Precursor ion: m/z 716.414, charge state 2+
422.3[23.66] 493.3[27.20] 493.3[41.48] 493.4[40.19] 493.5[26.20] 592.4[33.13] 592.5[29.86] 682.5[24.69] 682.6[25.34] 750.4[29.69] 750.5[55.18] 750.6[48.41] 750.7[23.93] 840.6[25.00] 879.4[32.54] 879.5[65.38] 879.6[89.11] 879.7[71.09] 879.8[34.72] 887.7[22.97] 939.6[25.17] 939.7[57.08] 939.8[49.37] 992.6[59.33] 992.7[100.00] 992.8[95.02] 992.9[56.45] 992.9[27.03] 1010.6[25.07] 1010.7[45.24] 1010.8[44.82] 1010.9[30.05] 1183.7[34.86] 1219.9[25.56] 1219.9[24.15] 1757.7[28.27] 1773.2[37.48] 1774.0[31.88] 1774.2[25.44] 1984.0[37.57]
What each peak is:
422.3 y3 +QFK
493.3 y4 +A
592.4 y5 +V
750.5 y7 +SA
879.6 y8 +E
992.7 y9 +I
1219.9 y11 +NI
682.6 b6
840.6 b8 +SA
939.7 b9 +V
1010.7 b10 +A
Best match: LVNIIESAVAQFK
Match probability: 99%
Modified residues: none; Elemental formula: C66H110N16O19; Monoisotopic mass: 1430.8133 Da; Share of listed intensity explained: 32%; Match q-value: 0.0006; Order not fixed by the main ion series: L1-V2, N3-I4, S7-A8, Q11-K13

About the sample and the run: The study's record names Mycoplasmoides genitalium G37 and Mycoplasma mycoides subsp. capri str. GM12. Sample conditions: strain: JCVI-Syn3A; material: membrane-enriched cell fraction; genotype: synthetic minimal genome; medium: SP4 medium with 3 mg/mL maltose; time: stationary phase; extract: trypsin/Lys-C digest, C18 cleanup. Protease used: trypsin. Instrument used: LTQ Orbitrap Velos Pro. Fragment tolerance: 0.5 m/z.